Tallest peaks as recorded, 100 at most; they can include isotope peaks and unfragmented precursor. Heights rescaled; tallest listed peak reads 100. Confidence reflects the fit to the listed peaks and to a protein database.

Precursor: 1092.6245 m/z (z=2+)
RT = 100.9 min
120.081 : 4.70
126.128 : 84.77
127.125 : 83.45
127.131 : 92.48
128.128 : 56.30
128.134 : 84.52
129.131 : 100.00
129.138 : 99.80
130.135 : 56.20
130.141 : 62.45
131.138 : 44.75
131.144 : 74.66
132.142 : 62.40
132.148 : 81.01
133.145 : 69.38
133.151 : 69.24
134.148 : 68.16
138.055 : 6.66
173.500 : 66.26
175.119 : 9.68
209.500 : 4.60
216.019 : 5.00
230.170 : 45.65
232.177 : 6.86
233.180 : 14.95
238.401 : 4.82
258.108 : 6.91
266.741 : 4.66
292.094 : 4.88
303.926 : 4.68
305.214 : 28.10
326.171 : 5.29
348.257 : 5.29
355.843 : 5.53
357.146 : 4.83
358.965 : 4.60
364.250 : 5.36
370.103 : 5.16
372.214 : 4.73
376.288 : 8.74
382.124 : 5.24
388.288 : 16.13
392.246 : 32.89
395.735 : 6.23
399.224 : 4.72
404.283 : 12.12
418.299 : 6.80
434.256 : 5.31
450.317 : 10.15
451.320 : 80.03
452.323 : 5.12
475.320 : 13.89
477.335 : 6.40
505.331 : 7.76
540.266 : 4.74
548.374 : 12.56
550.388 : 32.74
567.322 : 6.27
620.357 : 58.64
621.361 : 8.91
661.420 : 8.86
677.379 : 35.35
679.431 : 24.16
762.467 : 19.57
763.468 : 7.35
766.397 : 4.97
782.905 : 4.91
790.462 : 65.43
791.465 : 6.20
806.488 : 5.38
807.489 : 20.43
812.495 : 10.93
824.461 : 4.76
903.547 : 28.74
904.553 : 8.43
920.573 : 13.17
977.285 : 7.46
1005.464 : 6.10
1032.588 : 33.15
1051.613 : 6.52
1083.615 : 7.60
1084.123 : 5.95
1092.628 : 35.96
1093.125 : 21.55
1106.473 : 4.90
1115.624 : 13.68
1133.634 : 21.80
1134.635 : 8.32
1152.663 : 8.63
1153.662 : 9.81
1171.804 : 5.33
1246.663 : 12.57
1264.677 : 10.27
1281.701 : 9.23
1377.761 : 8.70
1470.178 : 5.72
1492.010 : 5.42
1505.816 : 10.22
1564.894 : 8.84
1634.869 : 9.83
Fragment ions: y1 +K[+304.2071] at 451.320; y2 +V at 550.388; y3 +E at 679.431; y4 +Q at 807.489; y5 +I at 920.573; y6 +M at 1051.613; y7 +T at 1152.663; y8 +E at 1281.701; y11 +GLL at 1564.894; b1 +[+304.2071]-S at 392.246; b2 +L at 505.331; b3 +D at 620.357; b4 +G at 677.379; b5 +L at 790.462; b6 +L at 903.547; b7 +E at 1032.588; b8 +T at 1133.634; b9 +M at 1264.677; b10 +I at 1377.761; b11 +Q at 1505.816; b12 +E at 1634.869; y3-H2O at 661.420; b8-H2O at 1115.624; b9-H2O at 1246.663; a1 at 364.250; a2 at 477.335; a5 at 762.467; precursor-H2O++ at 1083.615; precursor++ at 1092.628; QE internal at 258.108; LDGL internal at 399.224; intact tag at 305.214; reporter at 126.128; reporter at 127.125; reporter at 127.131; reporter at 128.128; reporter at 128.134; reporter at 129.131; reporter at 129.138; reporter at 130.135; reporter at 130.141; reporter at 131.138; reporter at 131.144; reporter at 132.142; reporter at 132.148; reporter at 133.145; reporter at 133.151; reporter at 134.148; y1 13C at 452.323; b3 13C at 621.361; a5 13C at 763.468; b5 13C at 791.465; b6 13C at 904.553; precursor-H2O++ 13C at 1084.123; precursor++ 13C at 1093.125; b8 13C at 1134.635; y7 13C at 1153.662
Proposed peptide: [+304.2071]-SLDGLLETMIQEVK[+304.2071]
Posterior probability: 99%
Competing matches: none in contention
Calculated mass: 2183.2369 Da | Backbone bonds with an ion: 13 of 13 | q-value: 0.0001 | Source protein: 25-hydroxycholesterol 7-alpha-hydroxylase (Cyp7b1, Q63688) | Protein's organism: Rattus norvegicus | Order taken from the database: none

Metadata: The sample was obtained from Rattus norvegicus. Cleavage enzyme: trypsin. Instrument and fragmentation method: Orbitrap Fusion, HCD.